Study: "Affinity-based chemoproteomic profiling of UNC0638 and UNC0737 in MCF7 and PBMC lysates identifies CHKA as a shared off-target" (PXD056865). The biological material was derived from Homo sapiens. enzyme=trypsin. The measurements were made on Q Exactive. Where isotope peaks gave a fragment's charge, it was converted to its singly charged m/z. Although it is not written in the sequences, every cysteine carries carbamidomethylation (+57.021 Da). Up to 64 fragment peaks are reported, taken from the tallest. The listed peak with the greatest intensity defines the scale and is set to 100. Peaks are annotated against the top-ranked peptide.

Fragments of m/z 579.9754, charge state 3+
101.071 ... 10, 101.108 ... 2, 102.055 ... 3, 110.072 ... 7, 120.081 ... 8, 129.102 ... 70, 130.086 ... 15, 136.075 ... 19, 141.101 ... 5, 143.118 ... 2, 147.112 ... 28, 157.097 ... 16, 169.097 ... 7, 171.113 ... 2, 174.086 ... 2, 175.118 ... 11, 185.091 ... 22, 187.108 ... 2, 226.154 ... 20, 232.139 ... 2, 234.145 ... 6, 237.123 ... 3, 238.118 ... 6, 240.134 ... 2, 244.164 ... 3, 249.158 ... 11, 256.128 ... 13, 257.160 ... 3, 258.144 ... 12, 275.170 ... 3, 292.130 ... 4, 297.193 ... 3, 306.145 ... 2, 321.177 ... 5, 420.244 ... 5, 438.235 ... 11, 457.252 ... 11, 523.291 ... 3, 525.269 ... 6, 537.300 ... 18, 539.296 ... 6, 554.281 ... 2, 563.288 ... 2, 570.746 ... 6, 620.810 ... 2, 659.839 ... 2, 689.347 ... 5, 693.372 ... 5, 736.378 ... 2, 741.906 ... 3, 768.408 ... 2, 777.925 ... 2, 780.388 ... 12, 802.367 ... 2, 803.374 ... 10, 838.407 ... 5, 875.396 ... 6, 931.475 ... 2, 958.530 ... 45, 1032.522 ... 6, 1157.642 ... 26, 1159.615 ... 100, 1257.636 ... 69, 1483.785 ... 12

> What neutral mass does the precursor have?
1736.904 Da, calculated as (m/z − 1.00728) × 3.

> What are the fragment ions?
imm. K at 101.108, y1-H2O at 129.102, y1-NH3 at 130.086, y1 at 147.112, a2 at 157.097, b2 at 185.091, b5-H2O++ at 232.139, y2 at 234.145, b3-H2O at 238.118, b3 at 256.128, int APK at 297.193, y3 at 321.177, y4 at 420.244, b9-H2O++ at 438.235, int PKPSD at 525.269, y12-NH3++ at 620.810, b13++ at 659.839, y7 at 689.347, y13++ at 693.372, y14++ at 741.906, y15-H2O++ at 768.408, b8 at 780.388, y9 at 958.530, y12 at 1257.636

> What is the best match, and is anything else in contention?
SPAPKPSDLRPGDVSSK (confidence 0.99)

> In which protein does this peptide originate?
Caldesmon (CALD1, Q05682), residues 759 to 775.

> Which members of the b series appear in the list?
b2, b3, b8 and b13.